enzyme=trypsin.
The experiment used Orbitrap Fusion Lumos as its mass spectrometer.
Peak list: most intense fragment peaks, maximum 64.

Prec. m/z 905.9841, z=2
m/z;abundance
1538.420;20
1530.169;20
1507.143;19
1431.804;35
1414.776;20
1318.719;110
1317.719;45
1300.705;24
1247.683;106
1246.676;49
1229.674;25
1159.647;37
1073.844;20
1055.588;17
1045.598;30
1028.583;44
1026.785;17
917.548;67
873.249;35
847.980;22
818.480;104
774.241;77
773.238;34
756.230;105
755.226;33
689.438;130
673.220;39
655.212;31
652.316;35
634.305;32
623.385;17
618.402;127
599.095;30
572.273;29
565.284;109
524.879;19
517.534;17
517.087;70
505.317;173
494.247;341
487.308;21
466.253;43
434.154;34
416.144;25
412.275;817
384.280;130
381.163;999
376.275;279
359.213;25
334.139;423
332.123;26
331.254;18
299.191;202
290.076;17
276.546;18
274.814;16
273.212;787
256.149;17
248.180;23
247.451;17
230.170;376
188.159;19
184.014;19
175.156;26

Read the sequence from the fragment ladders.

Precursor: m/z 905.9841; charge: 2+; neutral mass: 1809.954 Da.

The y series goes from the C-terminus, and its starting value is water plus a proton (19.018):
y1 376.275: +357.257 = K(+229.16)
y2 505.317: +129.042 = E
y3 618.402: +113.085 = L/I
y4 689.438: +71.036 = A
y5 818.480: +129.042 = E
y6 917.548: +99.068 = V
y7 1045.598: +128.050 = Q
y8 1159.647: +114.049 = N
y9 1246.676: +87.029 = S
y10 1317.719: +71.043 = A
How far from the last y ion to MH+? 493.24 = an unassigned stretch

b series (read from the N-terminus; start 1.007, a proton):
b1 381.163: +380.156 = C(+47.98) with the terminal +229.16
b2 494.247: +113.084 = L/I
b3 565.284: +71.037 = A
b4 652.316: +87.032 = S

For the matched peptide, (+229.16)-C(+47.98)IASNQVEALEK(+229.16), the calculated mass is 1809.955 Da. These steps cannot tell L from I.

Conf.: 90%
Peak assignments:
  230.170 whole tag
  376.275 y1
  381.163 b1
  466.253 a2
  487.308 y2-H2O
  494.247 b2
  505.317 y2
  565.284 b3
  618.402 y3
  634.305 b4-H2O
  652.316 b4
  689.438 y4
  818.480 y5
  917.548 y6
  1028.583 y7-NH3
  1045.598 y7
  1159.647 y8
  1246.676 y9
  1317.719 y10